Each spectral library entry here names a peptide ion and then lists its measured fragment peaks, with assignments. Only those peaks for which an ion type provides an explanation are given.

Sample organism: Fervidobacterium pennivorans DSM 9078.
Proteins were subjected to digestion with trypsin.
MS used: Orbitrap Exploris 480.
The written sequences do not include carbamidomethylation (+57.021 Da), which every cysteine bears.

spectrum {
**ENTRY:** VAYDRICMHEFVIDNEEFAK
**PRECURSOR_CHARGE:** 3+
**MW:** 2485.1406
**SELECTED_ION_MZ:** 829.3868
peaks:
120.081(540) [immonium F]
129.102(613) [y_1-H2O]
130.086(241) [y_1-NH3]
133.043(52) [immonium C(cam)]
136.076(139) [immonium Y]
143.118(199) [a_2]
147.113(367) [y_1]
171.113(165) [b_2]
200.139(84) [y_2-H2O]
201.123(42) [y_2-NH3]
218.150(291) [y_2]
244.092(53) [int(NE)]
249.124(54) [int(EF-CO)]
267.109(52) [int(HE)]
277.119(60) [int(EF)]
359.119(37) [int(DNE)]
365.218(242) [y_3]
373.134(47) [int(NEE)]
439.712(54) [b_7++]
472.204(39) [int(IDNE)]
488.162(44) [int(DNEE)]
494.259(131) [y_4]
573.763(442) [b_9++]
605.303(72) [b_5]
623.307(52) [y_5]
638.283(1000) [b_10++]
711.818(607) [b_11++]
718.383(73) [b_6]
720.326(38) [y_6-NH3]
737.346(178) [y_6]
761.352(304) [b_12++]
817.890(95) [b_13++]
818.394(120) [b_13++ M+1]
823.386(42) [precursor-H2O+++]
852.372(295) [y_7]
875.410(228) [b_14++]
878.416(164) [b_7]
932.426(144) [b_15++]
948.427(60) [y_8-NH3]
965.457(545) [y_8]
981.463(219) [a_8]
996.951(183) [b_16++]
1009.461(583) [b_8]
1019.488(36) [y_16++]
1052.964(61) [b_17-NH3++]
1061.477(166) [b_17++]
1061.971(245) [b_17++ M+1]
1064.525(337) [y_9]
1118.521(44) [a_9]
1135.012(41) [b_18++]
1146.520(167) [b_9]
1158.531(59) [y_18++]
1159.028(94) [y_18++ M+1]
1194.047(51) [y_19++]
1194.545(90) [y_19++ M+1]
1211.594(395) [y_10]
1275.549(98) [b_10]
1323.615(46) [y_11-NH3]
1340.632(189) [y_11]
1422.624(41) [b_11]
1521.683(53) [b_12]
1522.696(55) [b_12 M+1]
}
Confidence: firm, 99%

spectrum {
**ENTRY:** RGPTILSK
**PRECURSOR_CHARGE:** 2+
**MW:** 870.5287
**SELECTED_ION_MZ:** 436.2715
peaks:
129.102(1000) [y_1-H2O]
130.086(466) [y_1-NH3]
147.113(661) [y_1]
216.134(266) [y_2-H2O]
234.144(729) [y_2]
347.228(159) [y_3]
363.218(33) [b_7++]
394.220(41) [b_4-H2O]
412.231(276) [b_4]
427.264(130) [precursor-H2O++]
497.320(371) [a_5]
508.294(30) [b_5-NH3]
525.318(858) [b_5]
610.403(558) [a_6]
621.374(31) [b_6-NH3]
638.398(667) [b_6]
697.433(203) [a_7]
707.421(64) [b_7-H2O]
725.431(295) [b_7]
}
Confidence: good, 90%

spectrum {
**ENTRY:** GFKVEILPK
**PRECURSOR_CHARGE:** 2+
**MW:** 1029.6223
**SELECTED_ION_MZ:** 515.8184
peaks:
120.081(251) [immonium F]
129.102(1000) [y_1-H2O]
130.086(108) [y_1-NH3]
147.113(243) [y_1]
177.102(203) [a_2]
226.154(95) [y_2-H2O]
244.166(481) [y_2]
413.773(66) [y_7++]
432.259(57) [b_4]
561.298(51) [b_5]
674.385(104) [b_6]
698.444(144) [y_6]
787.470(43) [b_7]
826.531(60) [y_7]
}
Confidence: firm, 99%

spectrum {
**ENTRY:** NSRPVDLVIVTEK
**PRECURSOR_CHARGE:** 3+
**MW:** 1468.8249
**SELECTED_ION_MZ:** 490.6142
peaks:
129.102(579) [y_1-H2O]
130.086(193) [y_1-NH3]
147.113(384) [y_1]
230.129(287) [y_4-NH3++]
258.147(77) [y_2-H2O]
312.155(97) [int(PVD)]
314.208(45) [int(IVT)]
335.168(51) [b_6++]
358.188(47) [b_3]
377.203(475) [y_3]
391.715(46) [b_7++]
458.259(54) [y_4-H2O]
476.271(425) [y_4]
589.355(525) [y_5]
652.304(130) [b_6-NH3]
669.330(1000) [b_6]
688.428(169) [y_6]
765.395(55) [b_7-NH3]
782.412(506) [b_7]
853.485(79) [a_8]
881.483(216) [b_8]
}
Confidence: firm, 99%

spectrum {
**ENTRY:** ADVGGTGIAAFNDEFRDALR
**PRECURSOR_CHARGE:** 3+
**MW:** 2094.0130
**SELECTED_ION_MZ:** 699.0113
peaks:
120.081(857) [immonium F]
129.102(463) [int(VG-CO)]
143.118(51) [int(GI-CO)]
157.096(48) [int(VG)]
157.134(47) [int(IA-CO)]
159.077(120) [a_2]
171.113(63) [int(GI)]
175.119(302) [y_1]
185.129(69) [int(IA)]
187.072(212) [b_2]
187.107(110) [int(DV-CO)]
214.120(40) [int(VGG)]
215.102(54) [int(DV)]
242.151(41) [int(GIA)]
272.124(48) [int(DVG)]
286.140(64) [b_3]
288.204(40) [y_2]
343.163(46) [b_4]
359.240(195) [y_3]
389.225(40) [y_6++]
453.743(122) [y_7++]
568.280(39) [y_9++]
641.808(89) [y_10++]
677.331(204) [y_11++]
712.849(485) [y_12++]
769.391(160) [y_13++]
797.903(473) [y_14++]
848.425(218) [y_15++]
868.429(57) [y_16-NH3++]
876.937(336) [y_16++]
896.441(161) [y_17-H2O++]
905.448(1000) [y_17++]
954.982(145) [y_18++]
955.490(189) [y_18++ M+1]
1004.488(53) [y_8-NH3]
1118.514(70) [y_9-NH3]
1265.596(65) [y_10-NH3]
1336.639(39) [y_11-NH3]
1337.631(59) [y_11-NH3 M+1]
1407.660(49) [y_12-NH3]
}
Confidence: firm, 99%

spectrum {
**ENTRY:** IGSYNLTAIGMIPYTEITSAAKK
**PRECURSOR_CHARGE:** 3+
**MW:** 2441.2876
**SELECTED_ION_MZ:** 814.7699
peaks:
129.102(259) [y_1-H2O]
130.086(39) [y_1-NH3]
136.076(227) [immonium Y]
147.113(83) [y_1]
171.113(87) [b_2]
189.087(33) [int(TS)]
200.139(77) [int(AK)]
228.134(51) [int(NL)]
233.128(204) [int(PY-CO)]
242.149(31) [int(AIG)]
258.145(42) [b_3]
261.123(98) [int(PY)]
275.207(63) [y_2]
278.114(33) [int(YN)]
362.171(63) [int(PYT)]
373.190(37) [int(AIGM)]
417.283(27) [y_4]
491.213(73) [int(PYTE)]
504.315(60) [y_5]
518.224(54) [b_5-NH3]
535.249(48) [b_5]
595.824(76) [y_11-H2O++]
604.299(56) [int(PYTEI)]
604.829(263) [y_11++]
648.337(39) [b_6]
661.375(32) [y_12++]
705.349(32) [int(PYTEIT)]
718.446(82) [y_7]
731.370(32) [b_7-H2O]
732.364(32) [b_7-NH3]
802.413(96) [b_8-H2O]
803.400(71) [b_8-NH3]
820.421(143) [b_8]
829.484(39) [y_8-H2O]
847.486(95) [y_8]
915.486(30) [b_9-H2O]
933.495(40) [b_9]
948.534(284) [y_9]
972.513(82) [b_10-H2O]
973.501(71) [b_10-NH3]
990.519(172) [b_10]
1093.576(28) [y_10-H2O]
1103.554(65) [b_11-H2O]
1111.598(140) [y_10]
1121.564(92) [b_11]
1190.639(62) [y_11-H2O]
1208.651(1000) [y_11]
1321.739(63) [y_12]
1509.801(91) [y_14]
}
Confidence: firm, 99%